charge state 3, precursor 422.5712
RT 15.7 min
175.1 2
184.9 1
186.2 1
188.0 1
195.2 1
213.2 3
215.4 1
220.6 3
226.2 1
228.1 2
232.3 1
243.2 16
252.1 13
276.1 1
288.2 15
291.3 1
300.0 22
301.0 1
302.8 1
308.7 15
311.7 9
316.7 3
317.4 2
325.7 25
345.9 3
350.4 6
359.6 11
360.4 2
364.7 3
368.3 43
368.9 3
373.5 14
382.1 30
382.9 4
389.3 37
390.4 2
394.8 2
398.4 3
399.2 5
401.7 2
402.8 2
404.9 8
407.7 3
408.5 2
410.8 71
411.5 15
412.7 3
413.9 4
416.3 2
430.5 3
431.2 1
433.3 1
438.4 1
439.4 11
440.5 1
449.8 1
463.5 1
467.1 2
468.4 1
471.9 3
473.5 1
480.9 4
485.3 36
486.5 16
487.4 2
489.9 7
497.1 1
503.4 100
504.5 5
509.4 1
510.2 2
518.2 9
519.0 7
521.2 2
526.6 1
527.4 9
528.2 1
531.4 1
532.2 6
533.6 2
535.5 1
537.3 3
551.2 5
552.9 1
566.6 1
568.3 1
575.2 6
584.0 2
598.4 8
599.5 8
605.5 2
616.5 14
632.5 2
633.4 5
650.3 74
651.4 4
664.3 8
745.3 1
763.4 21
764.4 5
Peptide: VIHNGEINTLR
How sure: secure
Alternative assignments: none found
PTMs: none | Elemental formula: C54H92N18O17 | Error: +2.4 ppm | Bonds covered: 8 of 10 | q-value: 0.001 | Observed mass: 1264.692 Da
Annotated peaks: y1 = 175.1, y2 = 288.2, y3 = 389.3, y4 = 503.4, y5 = 616.5, y5^2 = 308.7, y9^2 = 527.4, y10^2 = 584.0, b2 = 213.2, b3 = 350.4, b6 = 650.3, b6^2 = 325.7, b7 = 763.4, b7^2 = 382.1, b8^2 = 439.4, b9^2 = 489.9, y5-H2O = 598.4, y9-H2O^2 = 518.2, y4^2 or b5-H2O^2 = 252.1, y6^2 or b7-H2O^2 = 373.5, y3 isotope = 390.4, y4 isotope = 504.5, b6 isotope = 651.4, b7 isotope = 764.4

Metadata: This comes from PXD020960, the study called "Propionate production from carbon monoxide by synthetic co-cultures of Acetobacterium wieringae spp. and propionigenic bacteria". Species listed for the study: Acetobacterium wieringae and Anaerotignum neopropionicum DSM 3847. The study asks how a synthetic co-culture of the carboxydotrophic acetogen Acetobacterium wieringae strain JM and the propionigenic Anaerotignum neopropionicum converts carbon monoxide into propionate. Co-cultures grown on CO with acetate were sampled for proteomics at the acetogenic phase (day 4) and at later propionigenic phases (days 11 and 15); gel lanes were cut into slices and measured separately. For digestion, trypsin was used. Tandem mass spectra were obtained on LTQ Orbitrap by means of CID fragmentation. Fragment tolerance: 0.5 m/z.